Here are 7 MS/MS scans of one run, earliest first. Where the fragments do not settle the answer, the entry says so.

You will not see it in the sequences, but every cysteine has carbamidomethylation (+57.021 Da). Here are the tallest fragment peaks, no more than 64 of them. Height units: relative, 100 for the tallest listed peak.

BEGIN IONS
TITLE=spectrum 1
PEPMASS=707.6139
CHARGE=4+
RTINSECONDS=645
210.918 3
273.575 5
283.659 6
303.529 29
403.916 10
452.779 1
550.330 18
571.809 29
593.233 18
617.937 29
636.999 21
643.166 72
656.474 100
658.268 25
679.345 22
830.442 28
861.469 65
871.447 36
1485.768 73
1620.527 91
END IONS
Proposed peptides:
#1 ARPVTQAHPPSSQQQQQQGGLQTAQR (uncertain)
Precursor neutral mass: 2826.426 Da
Fragment matches:
m/z 1485.768: b14
m/z 861.469: b8
m/z 871.447: b16^2+
m/z 571.809: b11^2+
m/z 830.442: y8
m/z 679.345: b13^2+

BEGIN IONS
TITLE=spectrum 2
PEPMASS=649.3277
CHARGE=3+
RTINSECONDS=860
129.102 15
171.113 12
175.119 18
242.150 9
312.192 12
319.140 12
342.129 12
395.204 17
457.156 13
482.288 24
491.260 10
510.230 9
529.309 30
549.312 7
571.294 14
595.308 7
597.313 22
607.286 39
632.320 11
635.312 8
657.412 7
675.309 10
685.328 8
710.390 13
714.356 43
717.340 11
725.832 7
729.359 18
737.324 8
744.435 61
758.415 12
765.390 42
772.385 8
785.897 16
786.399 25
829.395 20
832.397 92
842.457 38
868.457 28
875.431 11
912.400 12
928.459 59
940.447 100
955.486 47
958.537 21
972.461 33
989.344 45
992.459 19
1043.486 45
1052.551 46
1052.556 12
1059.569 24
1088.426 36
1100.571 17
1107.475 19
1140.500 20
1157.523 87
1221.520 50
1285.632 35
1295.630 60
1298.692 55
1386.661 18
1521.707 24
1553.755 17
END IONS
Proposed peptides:
#1 TPLLATKNDYDTM[Oxidation]YKR (probable)
Precursor error: -0.1 ppm | Bonds covered: 10 of 15 | Protein match: Acetyl-coenzyme A synthetase (CHLRE_07g353450v5, A8JFR9) | Precursor neutral mass: 1944.961 Da
Fragment matches:
m/z 1157.523: y9-CH4SO
m/z 1221.520: y9
m/z 1043.486: y8-CH4SO
m/z 714.356: y5
m/z 765.390: y6-CH4SO
m/z 1521.707: y12
m/z 829.395: y6
m/z 1107.475: y8
m/z 992.459: y7
m/z 175.119: y1
m/z 1386.661: y11-CH4SO
m/z 1100.571: b10-NH3
m/z 312.192: b3
m/z 171.113: a2
m/z 675.309: y10^2+
m/z 725.832: y11^2+
m/z 549.312: y4-CH4SO

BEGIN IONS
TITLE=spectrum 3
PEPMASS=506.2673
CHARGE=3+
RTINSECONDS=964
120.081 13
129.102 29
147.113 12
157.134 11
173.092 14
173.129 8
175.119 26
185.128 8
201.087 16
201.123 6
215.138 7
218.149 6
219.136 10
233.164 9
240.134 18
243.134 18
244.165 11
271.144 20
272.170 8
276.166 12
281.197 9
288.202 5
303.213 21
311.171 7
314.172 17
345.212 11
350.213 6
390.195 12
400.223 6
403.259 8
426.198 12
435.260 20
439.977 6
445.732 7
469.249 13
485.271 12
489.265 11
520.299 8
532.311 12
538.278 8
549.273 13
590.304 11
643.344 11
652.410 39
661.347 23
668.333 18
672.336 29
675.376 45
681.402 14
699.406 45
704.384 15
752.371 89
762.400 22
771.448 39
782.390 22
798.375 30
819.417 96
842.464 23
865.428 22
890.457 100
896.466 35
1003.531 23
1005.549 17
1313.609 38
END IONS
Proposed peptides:
#1 AELEALAGTEEGKAK (secure)
Precursor error: +1.3 ppm | Bonds covered: 11 of 14 | Protein match: Ribosomal RNA-processing protein 14/surfeit locus protein 6 C-terminal domain-containing protein (CHLRE_02g082300v5, A0A2K3E0K0) | Precursor neutral mass: 1515.780 Da
Fragment matches:
m/z 890.457: y9
m/z 819.417: y8
m/z 129.102: y1-H2O
m/z 1003.531: y10
m/z 661.347: y6
m/z 762.400: y7
m/z 314.172: b3
m/z 201.087: b2
m/z 173.092: a2
m/z 532.311: y5
m/z 147.113: y1
m/z 643.344: y6-H2O
m/z 403.259: y4
m/z 445.732: y9^2+
m/z 201.123: y2-NH3
m/z 218.149: y2

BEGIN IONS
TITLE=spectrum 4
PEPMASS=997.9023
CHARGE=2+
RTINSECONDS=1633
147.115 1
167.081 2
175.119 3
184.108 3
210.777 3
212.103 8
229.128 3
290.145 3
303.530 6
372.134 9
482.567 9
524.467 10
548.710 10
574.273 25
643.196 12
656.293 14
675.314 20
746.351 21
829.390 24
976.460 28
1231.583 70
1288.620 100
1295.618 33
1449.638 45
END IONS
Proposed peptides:
#1 [Gln->pyro-Glu]-QCPNCGPGTFM[Oxidation]ATHFDR (probable)
Precursor error: +1.6 ppm | Bonds covered: 6 of 16 | Protein match: Uncharacterized protein (CHLRE_06g273600v5, A8HVK4) | Precursor neutral mass: 1993.790 Da
Fragment matches:
m/z 1231.583: y11-CH4SO
m/z 976.460: y8-CH4SO
m/z 574.273: y4
m/z 829.390: y7-CH4SO
m/z 746.351: y6
m/z 675.314: y5
m/z 643.196: b5
m/z 290.145: y2
m/z 175.119: y1

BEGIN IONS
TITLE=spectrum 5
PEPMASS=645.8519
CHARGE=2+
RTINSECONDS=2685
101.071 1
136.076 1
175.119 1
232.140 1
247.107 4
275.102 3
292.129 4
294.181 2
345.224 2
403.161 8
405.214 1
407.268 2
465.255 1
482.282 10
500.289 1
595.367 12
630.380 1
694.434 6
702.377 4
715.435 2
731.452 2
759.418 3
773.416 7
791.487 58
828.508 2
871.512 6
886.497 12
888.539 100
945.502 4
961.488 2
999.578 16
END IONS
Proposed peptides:
#1 [Gln->pyro-Glu]-QYQPPVIHLGR (secure)
Precursor error: +0.9 ppm | Bonds covered: 9 of 10 | Protein match: ATP synthase subunit alpha (atpA, Q96550) | Precursor neutral mass: 1289.689 Da
Fragment matches:
m/z 888.539: y8
m/z 791.487: y7
m/z 999.578: y9-NH3
m/z 595.367: y5
m/z 482.282: y4
m/z 403.161: b3
m/z 871.512: y8-NH3
m/z 694.434: y6
m/z 292.129: internal-YQ
m/z 247.107: a2
m/z 275.102: b2
m/z 294.181: internal-PPV
m/z 345.224: y3
m/z 407.268: internal-PPVI
m/z 465.255: y4-NH3
m/z 136.076: Y immonium
m/z 101.071: Q immonium
m/z 175.119: y1
m/z 500.289: y9-NH3^2+
m/z 232.140: y2

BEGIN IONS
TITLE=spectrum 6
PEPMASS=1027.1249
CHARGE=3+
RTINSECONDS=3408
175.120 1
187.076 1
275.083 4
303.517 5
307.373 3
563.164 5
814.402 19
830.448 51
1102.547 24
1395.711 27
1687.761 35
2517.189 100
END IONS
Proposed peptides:
#1 NCAGCPTDYAPVCATGWRPDPVTFPNR (uncertain)
Precursor neutral mass: 3078.353 Da
Fragment matches:
m/z 2517.189: y22
m/z 830.448: y7
m/z 1102.547: y19^2+
m/z 563.164: b5
m/z 275.083: b2
m/z 175.120: y1

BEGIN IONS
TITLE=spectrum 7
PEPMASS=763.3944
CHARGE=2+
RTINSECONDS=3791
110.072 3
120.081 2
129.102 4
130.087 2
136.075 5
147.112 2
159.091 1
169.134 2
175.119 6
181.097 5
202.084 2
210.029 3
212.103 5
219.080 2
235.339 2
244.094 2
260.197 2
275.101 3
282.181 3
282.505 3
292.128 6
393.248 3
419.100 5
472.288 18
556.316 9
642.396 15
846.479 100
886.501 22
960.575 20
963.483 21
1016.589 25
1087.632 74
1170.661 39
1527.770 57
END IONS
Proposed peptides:
#1 YQM[Oxidation]AGLGFGLPLSR (secure)
Precursor error: -1.1 ppm | Bonds covered: 7 of 13 | Precursor neutral mass: 1524.774 Da
Fragment matches:
m/z 846.479: y8
m/z 1087.632: y11
m/z 1170.661: y12-CH4SO
m/z 1016.589: y10
m/z 472.288: y4
m/z 642.396: y6
m/z 292.128: b2
m/z 175.119: y1
m/z 136.075: Y immonium
m/z 275.101: b2-NH3
m/z 120.081: F immonium
m/z 219.080: internal-M[Oxidation]A

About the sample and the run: Species sampled: Chlamydomonas reinhardtii. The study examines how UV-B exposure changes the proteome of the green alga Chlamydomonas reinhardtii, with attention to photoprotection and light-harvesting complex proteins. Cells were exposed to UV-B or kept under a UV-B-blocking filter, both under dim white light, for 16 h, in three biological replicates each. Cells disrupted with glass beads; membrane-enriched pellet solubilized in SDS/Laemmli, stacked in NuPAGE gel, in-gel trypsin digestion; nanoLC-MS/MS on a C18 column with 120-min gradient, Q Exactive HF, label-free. Recorded for this sample: material: cells, membrane-enriched pellet; treatment: control (UV-B blocked); time: 16 h; medium: High Salt Medium. Digest: trypsin. Instrument used: Q Exactive HF.